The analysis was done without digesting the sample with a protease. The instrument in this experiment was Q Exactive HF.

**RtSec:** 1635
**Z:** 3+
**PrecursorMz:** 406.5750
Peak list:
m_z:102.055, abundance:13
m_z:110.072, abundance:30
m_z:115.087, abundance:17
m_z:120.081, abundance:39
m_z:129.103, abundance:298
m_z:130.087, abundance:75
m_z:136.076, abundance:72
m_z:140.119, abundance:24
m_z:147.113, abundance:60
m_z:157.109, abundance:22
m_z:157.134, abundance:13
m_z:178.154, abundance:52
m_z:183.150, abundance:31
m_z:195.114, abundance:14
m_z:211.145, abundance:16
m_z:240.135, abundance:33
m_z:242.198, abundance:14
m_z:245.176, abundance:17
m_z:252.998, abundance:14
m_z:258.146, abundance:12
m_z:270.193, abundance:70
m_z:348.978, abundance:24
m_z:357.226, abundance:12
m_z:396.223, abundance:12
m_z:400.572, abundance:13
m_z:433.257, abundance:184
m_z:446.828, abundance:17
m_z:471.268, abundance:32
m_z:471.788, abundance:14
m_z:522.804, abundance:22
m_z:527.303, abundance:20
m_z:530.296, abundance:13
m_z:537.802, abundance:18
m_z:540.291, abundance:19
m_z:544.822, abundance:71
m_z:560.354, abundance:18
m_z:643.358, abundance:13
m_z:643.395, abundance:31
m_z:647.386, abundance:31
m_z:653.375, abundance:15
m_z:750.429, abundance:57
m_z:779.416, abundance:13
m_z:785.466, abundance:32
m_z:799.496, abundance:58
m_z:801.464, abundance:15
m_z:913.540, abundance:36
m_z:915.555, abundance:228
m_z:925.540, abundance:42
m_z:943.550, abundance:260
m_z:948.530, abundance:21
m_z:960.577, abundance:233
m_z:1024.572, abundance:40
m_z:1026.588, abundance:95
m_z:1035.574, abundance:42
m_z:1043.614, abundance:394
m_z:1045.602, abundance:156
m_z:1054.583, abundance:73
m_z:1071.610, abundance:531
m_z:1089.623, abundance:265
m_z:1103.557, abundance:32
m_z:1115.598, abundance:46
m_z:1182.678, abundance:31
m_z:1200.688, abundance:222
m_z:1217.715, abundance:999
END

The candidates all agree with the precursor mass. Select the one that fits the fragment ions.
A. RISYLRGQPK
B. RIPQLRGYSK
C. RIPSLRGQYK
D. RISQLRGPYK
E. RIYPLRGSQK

It's E: RIYPLRGSQK. Count of matched b and y ions: 5 for A, 4 for B, 4 for C, 5 for D and 9 for E.

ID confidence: secure, 99%
Peak annotations: 1217.715 parent | 1071.610 b(9) | 1043.614 a(9) | 129.103 y(1)-H2O | 943.550 b(8) | 915.555 a(8) | 433.257 b(3) | 130.087 y(1)-NH3 | 1054.583 b(9)-NH3 | 136.076 imm. Y | 270.193 b(2) | 147.113 y(1) | 799.496 b(6) | 925.540 b(8)-H2O | 785.466 y(7) | 643.395 b(5) | 948.530 y(8) | 527.303 b(9)-H2O++ | 242.198 a(2) | 400.572 parent-H2O+++ | 258.146 y(2)-NH3